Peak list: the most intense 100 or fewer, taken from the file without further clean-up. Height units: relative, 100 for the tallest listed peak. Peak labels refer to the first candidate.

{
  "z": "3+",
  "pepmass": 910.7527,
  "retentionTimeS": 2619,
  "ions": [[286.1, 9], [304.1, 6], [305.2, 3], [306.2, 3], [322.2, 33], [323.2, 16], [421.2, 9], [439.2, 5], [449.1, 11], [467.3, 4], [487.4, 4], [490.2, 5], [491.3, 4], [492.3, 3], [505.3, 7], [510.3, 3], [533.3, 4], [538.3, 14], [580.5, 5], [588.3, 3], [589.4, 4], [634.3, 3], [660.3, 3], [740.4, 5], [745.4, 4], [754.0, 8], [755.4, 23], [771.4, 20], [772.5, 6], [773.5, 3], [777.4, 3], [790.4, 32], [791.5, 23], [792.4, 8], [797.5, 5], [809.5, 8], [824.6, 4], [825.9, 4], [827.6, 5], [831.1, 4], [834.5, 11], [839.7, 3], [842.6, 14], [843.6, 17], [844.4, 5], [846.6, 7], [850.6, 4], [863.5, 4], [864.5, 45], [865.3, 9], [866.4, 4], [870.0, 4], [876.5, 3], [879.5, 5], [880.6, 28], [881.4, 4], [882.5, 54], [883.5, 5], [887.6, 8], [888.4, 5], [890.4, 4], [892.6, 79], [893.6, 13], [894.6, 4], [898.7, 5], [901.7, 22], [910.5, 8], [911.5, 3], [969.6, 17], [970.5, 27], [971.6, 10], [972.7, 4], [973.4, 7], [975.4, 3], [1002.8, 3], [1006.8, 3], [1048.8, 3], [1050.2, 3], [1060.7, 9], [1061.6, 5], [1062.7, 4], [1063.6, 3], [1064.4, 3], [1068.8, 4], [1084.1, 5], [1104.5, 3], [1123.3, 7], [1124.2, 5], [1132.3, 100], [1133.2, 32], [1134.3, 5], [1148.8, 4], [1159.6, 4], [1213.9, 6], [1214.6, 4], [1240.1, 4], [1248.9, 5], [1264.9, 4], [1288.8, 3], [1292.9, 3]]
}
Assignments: b3-H2O (286.1), b3 (304.1), b4-H2O (449.1), b4 (467.3), y5 (505.3), y6 (634.3), y20 3+ (755.4), y7 (771.4), y7 isotope (772.5), y15 2+ (831.1), y8 (842.6), y22 3+ (843.6), y16 2+ (887.6), y9 (973.4), y10 (1060.7), y10 isotope (1061.6), y19 2+ (1084.1), y20 2+ (1132.3), y11 (1159.6), y12 (1288.8)
Peptide candidates:
1) SDTYPYN[+0.9840]DIRTDEVSMAHEATVSK, 70%
2) SDTYPYNDIRTDEVSMAHEATVSK at M+1, 10%
Measured neutral mass: 2729.236 Da

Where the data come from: The sample was obtained from Cutibacterium granulosum DSM 20700. Protease for the digest: trypsin. Instrument: Orbitrap Fusion Lumos, CID. MS2 resolution: low (0.5 m/z tolerance).